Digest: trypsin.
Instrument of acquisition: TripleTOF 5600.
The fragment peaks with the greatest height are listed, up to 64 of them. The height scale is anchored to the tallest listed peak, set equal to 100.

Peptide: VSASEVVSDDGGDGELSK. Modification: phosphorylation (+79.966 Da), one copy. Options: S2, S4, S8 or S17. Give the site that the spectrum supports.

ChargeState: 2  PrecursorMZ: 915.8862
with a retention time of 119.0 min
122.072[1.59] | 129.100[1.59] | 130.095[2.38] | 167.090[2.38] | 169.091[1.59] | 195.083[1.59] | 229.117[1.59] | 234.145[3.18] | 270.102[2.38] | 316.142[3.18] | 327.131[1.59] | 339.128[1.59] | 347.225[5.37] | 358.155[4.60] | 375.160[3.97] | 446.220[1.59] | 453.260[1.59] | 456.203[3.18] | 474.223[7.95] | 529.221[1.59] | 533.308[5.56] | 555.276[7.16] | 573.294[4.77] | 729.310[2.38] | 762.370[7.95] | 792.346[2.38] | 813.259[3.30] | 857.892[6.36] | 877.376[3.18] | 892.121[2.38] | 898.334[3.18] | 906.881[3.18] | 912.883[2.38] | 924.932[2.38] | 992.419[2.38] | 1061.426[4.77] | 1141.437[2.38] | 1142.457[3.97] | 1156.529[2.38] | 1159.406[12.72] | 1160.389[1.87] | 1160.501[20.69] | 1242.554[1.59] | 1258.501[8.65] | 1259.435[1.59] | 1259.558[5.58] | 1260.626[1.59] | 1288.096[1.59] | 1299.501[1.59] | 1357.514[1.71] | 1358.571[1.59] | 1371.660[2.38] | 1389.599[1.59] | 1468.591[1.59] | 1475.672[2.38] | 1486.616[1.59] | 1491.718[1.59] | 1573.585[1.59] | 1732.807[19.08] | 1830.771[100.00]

Judged by b5 at 474.223, y11 at 1159.406 and y12 at 1258.501, the fit is to S8 and not to S4. Modification at S8 explains b5 at 474.223, y11 at 1159.406 and y12 at 1258.501; modification at S2 does not. When tested against y2 at 234.145, y3 at 347.225 and y8 at 762.370, the placement at S8 holds and the placement at S17 does not. The modification is located at S8, i.e. VSASEVVS(+79.97)DDGGDGELSK.

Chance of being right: 99%
Marked peaks: {"prec": 1830.771, "y12-H3PO4": 1160.501, "y11": 1159.406, "y12": 1258.501, "b5": 474.223, "y8": 762.370, "b6-H2O": 555.276, "y13-H3PO4": 1259.558, "y3": 347.225, "b6": 573.294, "y11-H3PO4": 1061.426, "b5-H2O": 456.203, "y2": 234.145, "y9": 877.376, "prec-H2O++": 906.881, "y10": 992.419, "y15-H3PO4": 1475.672, "y14-H2O": 1468.591, "y14": 1486.616}